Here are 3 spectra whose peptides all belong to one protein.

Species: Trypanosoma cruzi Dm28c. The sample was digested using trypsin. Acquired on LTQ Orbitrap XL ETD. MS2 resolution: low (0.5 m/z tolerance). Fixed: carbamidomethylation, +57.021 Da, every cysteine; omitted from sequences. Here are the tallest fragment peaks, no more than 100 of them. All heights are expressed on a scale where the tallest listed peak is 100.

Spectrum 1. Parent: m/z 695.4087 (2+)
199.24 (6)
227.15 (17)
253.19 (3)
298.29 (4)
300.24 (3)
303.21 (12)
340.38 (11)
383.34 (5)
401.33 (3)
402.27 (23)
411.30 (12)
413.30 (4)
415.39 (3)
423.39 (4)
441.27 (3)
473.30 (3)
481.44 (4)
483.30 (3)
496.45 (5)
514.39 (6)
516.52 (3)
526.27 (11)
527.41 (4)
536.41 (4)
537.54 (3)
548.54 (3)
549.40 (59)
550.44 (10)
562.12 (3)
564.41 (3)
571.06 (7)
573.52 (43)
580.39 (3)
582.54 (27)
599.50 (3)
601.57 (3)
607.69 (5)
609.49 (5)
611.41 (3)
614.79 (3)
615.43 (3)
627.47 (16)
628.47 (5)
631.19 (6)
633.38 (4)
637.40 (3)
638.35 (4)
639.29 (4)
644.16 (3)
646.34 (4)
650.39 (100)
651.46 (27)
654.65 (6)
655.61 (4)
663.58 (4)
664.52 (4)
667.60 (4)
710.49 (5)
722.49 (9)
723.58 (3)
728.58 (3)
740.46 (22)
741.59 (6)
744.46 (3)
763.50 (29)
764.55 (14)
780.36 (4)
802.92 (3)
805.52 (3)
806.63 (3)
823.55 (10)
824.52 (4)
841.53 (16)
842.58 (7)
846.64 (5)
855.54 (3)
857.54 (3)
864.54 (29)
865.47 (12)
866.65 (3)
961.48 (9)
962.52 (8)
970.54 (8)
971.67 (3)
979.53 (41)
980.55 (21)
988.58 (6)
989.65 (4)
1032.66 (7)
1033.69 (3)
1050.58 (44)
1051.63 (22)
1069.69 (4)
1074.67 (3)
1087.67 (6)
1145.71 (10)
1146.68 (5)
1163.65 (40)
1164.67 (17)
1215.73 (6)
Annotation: y2 at 303.21, y3 at 402.27, y4 at 549.40, y5 at 650.39, y6 at 763.50, y7 at 864.54, y8 at 979.53, y9 at 1050.58, y10 at 1163.65, y10^2+ at 582.54, b2 at 227.15, b3 at 340.38, b4 at 411.30, b5 at 526.27, b6 at 627.47, b7 at 740.46, b8 at 841.53, b9 at 988.58, b10 at 1087.67, b11 at 1215.73, y5-NH3 at 633.38, y8-H2O at 961.48, y9-H2O at 1032.66, y10-H2O at 1145.71, y10-H2O^2+ at 573.52, b7-H2O at 722.49, b8-H2O at 823.55, b9-H2O at 970.54, b10-H2O at 1069.69, a2 at 199.24, a4 at 383.34, b5 iso1 at 527.41, y4 iso1 at 550.44, b6 iso1 at 628.47, y5 iso1 at 651.46, b7-H2O iso1 at 723.58, b7 iso1 at 741.59, y6 iso1 at 764.55, b8-H2O iso1 at 824.52, b8 iso1 at 842.58, y7 iso1 at 865.47, b9-H2O iso1 at 971.67, y8 iso1 at 980.55, b9 iso1 at 989.65, y9-H2O iso1 at 1033.69, y9 iso1 at 1051.63, y10 iso1 at 1164.67
Candidate: LILADTLTFVQR
Certainty: 0.99

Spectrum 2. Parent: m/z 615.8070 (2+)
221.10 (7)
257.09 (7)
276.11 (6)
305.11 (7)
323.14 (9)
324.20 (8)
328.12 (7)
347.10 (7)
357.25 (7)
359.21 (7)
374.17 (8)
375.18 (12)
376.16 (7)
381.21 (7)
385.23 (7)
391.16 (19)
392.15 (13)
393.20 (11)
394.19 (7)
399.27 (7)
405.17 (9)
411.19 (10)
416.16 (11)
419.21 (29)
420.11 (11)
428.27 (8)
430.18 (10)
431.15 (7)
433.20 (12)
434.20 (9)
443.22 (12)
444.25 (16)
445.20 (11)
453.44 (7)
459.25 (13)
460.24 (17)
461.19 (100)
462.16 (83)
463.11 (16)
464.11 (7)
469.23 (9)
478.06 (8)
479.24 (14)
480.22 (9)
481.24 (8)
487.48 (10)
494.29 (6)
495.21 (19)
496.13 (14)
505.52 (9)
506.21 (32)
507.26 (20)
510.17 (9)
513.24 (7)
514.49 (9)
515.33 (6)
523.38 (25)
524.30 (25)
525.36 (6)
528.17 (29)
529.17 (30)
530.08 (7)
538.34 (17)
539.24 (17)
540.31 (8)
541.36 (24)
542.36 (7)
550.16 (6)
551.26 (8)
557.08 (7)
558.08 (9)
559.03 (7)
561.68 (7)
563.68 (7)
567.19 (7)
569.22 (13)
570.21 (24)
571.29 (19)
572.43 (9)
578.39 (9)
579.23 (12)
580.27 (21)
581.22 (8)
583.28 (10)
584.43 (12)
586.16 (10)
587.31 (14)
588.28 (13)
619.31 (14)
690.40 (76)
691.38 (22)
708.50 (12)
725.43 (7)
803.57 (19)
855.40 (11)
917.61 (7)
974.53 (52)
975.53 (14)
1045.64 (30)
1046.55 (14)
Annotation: y3 at 391.16, y4 at 506.21, y5 at 619.31, y6 at 690.40, y7 at 803.57, y8 at 917.61, y9 at 974.53, y10 at 1045.64, b3 at 257.09, b5 at 428.27, b6 at 541.36, b8 at 725.43, y3-NH3 at 374.17, b5-NH3 at 411.19, b8-NH3 at 708.50, b6-H2O or y10^2+ at 523.38, b6 iso1 at 542.36, y6 iso1 at 691.38, y9 iso1 at 975.53, y10 iso1 at 1046.55
Candidate: NAAGNLALDSER
Certainty: 0.99

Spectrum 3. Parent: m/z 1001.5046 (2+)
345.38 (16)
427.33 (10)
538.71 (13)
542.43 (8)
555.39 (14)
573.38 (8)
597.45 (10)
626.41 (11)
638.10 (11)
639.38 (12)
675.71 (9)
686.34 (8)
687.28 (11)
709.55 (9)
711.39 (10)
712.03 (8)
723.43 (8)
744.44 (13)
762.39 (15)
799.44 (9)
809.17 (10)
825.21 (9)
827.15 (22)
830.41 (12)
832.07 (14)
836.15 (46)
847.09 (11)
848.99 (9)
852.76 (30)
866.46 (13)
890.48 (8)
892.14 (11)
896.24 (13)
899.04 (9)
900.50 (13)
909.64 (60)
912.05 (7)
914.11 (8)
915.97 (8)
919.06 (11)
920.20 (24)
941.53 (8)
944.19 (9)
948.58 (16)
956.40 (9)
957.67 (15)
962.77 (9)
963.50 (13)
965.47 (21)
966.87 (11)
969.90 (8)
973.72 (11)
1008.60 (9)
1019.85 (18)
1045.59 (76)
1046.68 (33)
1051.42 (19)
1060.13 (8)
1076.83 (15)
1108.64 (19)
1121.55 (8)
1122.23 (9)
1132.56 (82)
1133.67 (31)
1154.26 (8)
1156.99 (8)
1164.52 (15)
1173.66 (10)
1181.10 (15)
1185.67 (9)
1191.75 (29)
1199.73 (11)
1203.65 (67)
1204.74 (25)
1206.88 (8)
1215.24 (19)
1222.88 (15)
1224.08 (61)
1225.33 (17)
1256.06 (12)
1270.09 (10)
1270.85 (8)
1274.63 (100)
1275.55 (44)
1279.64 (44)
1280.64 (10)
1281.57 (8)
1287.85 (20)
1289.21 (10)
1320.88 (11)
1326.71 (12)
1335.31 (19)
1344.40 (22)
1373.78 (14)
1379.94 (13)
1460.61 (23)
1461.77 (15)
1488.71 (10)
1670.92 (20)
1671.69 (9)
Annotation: y3 at 345.38, y7 at 762.39, y8 at 948.58, y9 at 1045.59, y10 at 1132.56, y11 at 1203.65, y12 at 1274.63, y13 at 1373.78, y14 at 1460.61, y16 at 1670.92, y16^2+ at 836.15, y17^2+ at 909.64, b5 at 542.43, b8 at 799.44, b10 at 957.67, y7-H2O at 744.44, y9 iso1 at 1046.68, y10 iso1 at 1133.67, y11 iso1 at 1204.74, y12 iso1 at 1275.55, y14 iso1 at 1461.77
Candidate: SPFPISVAASPWSSQDIGR
Certainty: 0.99

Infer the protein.
Aminopeptidase (TCDM_05225, V5BNS5).

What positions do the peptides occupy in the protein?
SPFPISVAASPWSSQDIGR (9-27), NAAGNLALDSER (67-78), LILADTLTFVQR (365-376).

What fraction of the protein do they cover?
43 of 584 amino acid residues (7%).